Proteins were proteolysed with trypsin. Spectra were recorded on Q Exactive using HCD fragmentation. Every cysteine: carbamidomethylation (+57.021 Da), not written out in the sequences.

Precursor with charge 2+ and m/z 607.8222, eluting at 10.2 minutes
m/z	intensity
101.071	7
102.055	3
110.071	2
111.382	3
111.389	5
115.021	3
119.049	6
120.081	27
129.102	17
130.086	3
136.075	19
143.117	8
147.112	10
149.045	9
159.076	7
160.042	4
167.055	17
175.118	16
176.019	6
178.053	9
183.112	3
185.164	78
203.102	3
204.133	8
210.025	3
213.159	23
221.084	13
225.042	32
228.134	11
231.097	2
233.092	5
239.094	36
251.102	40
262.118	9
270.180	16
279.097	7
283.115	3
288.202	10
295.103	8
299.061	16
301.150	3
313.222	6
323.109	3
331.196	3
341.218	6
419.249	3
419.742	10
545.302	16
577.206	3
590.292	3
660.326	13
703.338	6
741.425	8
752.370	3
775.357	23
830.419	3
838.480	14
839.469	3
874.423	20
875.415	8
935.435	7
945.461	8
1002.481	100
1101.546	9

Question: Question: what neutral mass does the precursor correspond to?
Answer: Evaluating 2 × (m/z − 1.00728) gives 1213.630 Da.

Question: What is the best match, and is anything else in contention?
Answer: IVGAVDDQELR
Reliability: 0.99
Alternative assignments: none in contention

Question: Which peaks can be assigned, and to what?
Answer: Q immonium at 101.071 | E immonium at 102.055 | y1 at 175.118 | a2 at 185.164 | b2 at 213.159 | internal VGA at 228.134 | b3 at 270.180 | y2 at 288.202 | a4 at 313.222 | b4 at 341.218 | y4 at 545.302 | y5 at 660.326 | y6 at 775.357 | y7 at 874.423 | y8 at 945.461 | y9 at 1002.481 | y10 at 1101.546

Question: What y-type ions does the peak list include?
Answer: y1, y2, y4, y5, y6, y7, y8, y9 and y10.

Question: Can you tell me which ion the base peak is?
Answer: m/z 1002.481 represents y9, namely the last 9 residues (GAVDDQELR), charge 1+.